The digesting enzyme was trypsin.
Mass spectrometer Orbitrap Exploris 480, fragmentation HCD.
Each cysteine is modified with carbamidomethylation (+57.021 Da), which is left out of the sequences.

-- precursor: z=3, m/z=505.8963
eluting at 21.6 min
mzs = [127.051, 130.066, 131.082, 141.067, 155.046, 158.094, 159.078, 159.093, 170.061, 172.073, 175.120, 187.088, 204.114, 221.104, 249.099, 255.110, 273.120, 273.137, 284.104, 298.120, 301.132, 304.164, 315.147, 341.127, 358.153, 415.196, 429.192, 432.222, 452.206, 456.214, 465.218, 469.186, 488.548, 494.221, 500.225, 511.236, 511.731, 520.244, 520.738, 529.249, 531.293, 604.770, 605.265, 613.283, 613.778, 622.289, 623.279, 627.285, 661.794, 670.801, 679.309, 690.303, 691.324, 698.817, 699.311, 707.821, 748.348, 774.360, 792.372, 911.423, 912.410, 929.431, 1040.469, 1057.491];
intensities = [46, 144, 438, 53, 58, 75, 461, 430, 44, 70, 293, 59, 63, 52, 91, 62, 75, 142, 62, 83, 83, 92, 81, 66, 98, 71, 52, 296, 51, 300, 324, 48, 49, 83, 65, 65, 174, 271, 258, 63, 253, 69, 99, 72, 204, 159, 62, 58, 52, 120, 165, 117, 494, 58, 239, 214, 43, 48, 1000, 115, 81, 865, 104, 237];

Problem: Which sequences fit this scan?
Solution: TGNWQHTCVQER, probability 99%

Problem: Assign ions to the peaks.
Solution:
131.08: a2
141.07: b2-H2O
158.09: y1-NH3
159.08: b2
159.09: imm(W)
172.07: internal-GN
175.12: y1
255.11: b3-H2O
273.12: b3
273.14: internal-NW-CO
301.13: internal-NW
304.16: y2
315.15: internal-WQ
358.15: internal-GNW
415.20: y3-NH3
429.19: internal-NWQ
432.22: y3
452.21: internal-WQH
456.21: y7-H2O++
465.22: y7++
500.23: precursor-NH3+++
520.24: y8-H2O++
520.74: y8-NH3++
529.25: y8++
531.29: y4
613.28: y9-H2O++
613.78: y9-NH3++
622.29: y9++
670.80: y10-NH3++
679.31: y10++
691.32: y5
698.82: y11-H2O++
699.31: y11-NH3++
707.82: y11++
774.36: y6-H2O
792.37: y6
911.42: y7-H2O
912.41: y7-NH3
929.43: y7
1040.47: y8-NH3
1057.49: y8